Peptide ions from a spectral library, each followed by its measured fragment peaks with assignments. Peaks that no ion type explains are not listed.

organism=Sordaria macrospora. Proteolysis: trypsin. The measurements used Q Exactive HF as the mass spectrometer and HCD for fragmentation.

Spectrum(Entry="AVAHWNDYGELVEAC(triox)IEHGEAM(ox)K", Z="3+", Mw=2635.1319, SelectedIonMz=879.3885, mzs=np.array([185.166, 187.072, 213.160, 229.119, 230.151, 249.098, 267.108, 294.149, 300.156, 301.187, 344.658, 350.137, 351.213, 365.187, 379.209, 400.175, 453.175, 487.253, 551.251, 565.287, 624.306, 679.333, 688.306, 753.359, 777.332, 794.366, 799.339, 817.354, 930.440, 957.420, 1014.443, 1081.438, 1143.486, 1152.461, 1256.570, 1281.505, 1355.641, 1484.681, 1555.701]), intensities=np.array([44, 157, 40, 57, 80, 77, 180, 153, 82, 67, 57, 50, 48, 355, 184, 43, 155, 263, 498, 182, 84, 58, 362, 316, 45, 286, 54, 484, 141, 206, 334, 81, 999, 75, 511, 54, 83, 47, 75]), annotation=["int. LV-CO", "int. GE", "int. LV", "int. VE", "y2-CH4SO", "int. EH-H2O", "int. EH", "y2", "int. GEL", "y3-CH4SO", "y6++", "int. YGE", "a4", "y3", "b4", "y7-H2O++", "int. EHGE", "y5-CH4SO", "y5", "b5", "y6-CH4SO", "b6", "y6", "y7-CH4SO", "b7-NH3", "b7", "y7-H2O", "y7", "y8", "b8", "b9", "y9", "b10", "y10", "b11", "y11", "b12", "b13", "b14"])
Confidence: strong

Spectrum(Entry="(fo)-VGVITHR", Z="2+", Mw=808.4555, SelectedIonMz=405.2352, mzs=np.array([72.082, 74.061, 86.097, 100.076, 110.072, 128.071, 157.097, 158.093, 167.081, 175.120, 185.092, 215.140, 256.166, 284.160, 295.152, 312.179, 396.201, 413.226, 509.288, 526.311, 625.386]), intensities=np.array([999, 84, 289, 94, 42, 40, 32, 25, 19, 397, 75, 39, 241, 206, 40, 133, 36, 561, 29, 671, 23]), annotation=["immonium V", "immonium T", "immonium L/I", "a1", "immonium H", "b1", "a2", "y1-NH3", "b2-H2O", "y1", "b2", "int. IT", "a3", "b3", "y2-NH3", "y2", "y3-NH3", "y3", "y4-NH3", "y4", "y5"])
Confidence: strong

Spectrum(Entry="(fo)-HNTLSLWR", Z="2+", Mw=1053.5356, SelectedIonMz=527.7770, mzs=np.array([86.097, 110.072, 138.066, 159.092, 166.062, 175.120, 252.109, 262.094, 280.104, 344.170, 361.200, 363.141, 381.154, 561.317, 674.398, 775.445, 889.493]), intensities=np.array([390, 999, 63, 160, 427, 469, 155, 54, 178, 159, 68, 140, 45, 233, 210, 350, 149]), annotation=["immonium L/I", "immonium H", "a1", "immonium W", "b1", "y1", "a2", "b2-H2O", "b2", "y2-NH3", "y2", "b3-H2O", "b3", "y4", "y5", "y6", "y7"])
Confidence: strong